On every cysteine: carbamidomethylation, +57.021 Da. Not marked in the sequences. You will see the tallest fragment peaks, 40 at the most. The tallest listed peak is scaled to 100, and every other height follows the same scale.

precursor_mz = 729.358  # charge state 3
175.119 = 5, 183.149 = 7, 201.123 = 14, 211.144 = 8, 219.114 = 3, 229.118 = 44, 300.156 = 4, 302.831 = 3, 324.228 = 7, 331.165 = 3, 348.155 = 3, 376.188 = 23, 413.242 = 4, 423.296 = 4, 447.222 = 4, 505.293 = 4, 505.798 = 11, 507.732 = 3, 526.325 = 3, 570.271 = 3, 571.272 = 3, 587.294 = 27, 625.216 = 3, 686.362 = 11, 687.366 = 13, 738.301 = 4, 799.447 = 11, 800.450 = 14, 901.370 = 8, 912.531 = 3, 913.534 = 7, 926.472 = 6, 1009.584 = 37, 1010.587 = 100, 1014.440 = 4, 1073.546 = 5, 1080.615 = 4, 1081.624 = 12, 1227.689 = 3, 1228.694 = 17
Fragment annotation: none
Possible peptides: none found

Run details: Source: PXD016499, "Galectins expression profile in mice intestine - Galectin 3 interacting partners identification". Sample organism: Mus musculus. Experimental condition: strain: C57BL/6; material: jejunum enterocytes. Digestion was done with trypsin. Fragmentation = HCD.